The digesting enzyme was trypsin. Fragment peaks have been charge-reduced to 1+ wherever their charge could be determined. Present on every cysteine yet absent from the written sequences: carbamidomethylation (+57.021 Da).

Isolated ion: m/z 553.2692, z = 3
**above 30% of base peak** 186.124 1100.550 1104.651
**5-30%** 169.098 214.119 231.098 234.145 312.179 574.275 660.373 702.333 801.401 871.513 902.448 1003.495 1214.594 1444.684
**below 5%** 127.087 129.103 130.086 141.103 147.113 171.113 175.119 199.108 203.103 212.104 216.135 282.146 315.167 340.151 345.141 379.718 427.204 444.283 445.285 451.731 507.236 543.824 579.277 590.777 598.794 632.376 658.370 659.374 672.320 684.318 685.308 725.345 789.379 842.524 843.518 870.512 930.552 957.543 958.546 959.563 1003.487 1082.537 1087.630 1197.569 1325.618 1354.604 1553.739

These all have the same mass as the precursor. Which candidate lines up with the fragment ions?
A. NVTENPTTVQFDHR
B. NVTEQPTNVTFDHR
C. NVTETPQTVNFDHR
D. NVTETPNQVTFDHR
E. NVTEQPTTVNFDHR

Answer: A, NVTENPTTVQFDHR. Matches among the b and y ions: 15 for A, 9 for B, 9 for C, 11 for D and 9 for E.

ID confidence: 0.99
Annotated peaks:
- 175.119: y1 +R
- 312.179: y2 +H
- 427.204: y3 +D
- 574.275: y4 +F
- 702.333: y5 +Q
- 801.401: y6 +V
- 902.448: y7 +T
- 451.731: y7++
- 1003.495: y8 +T
- 1100.550: y9 +P
- 1214.594: y10 +N
- 672.320: y11++ +E
- 1444.684: y12 +T
- 214.119: b2 +NV
- 315.167: b3 +T
- 684.318: y5-H2O
- 685.308: y5-NH3
- 1082.537: y9-H2O
- 1197.569: y10-NH3
- 598.794: y10-H2O++
- 1325.618: y11-H2O
- 186.124: a2
- 171.113: internal PT-CO
- 199.108: internal PT
- 203.103: internal TT
- 212.104: internal NP
- 231.098: internal TE
- 345.141: internal TEN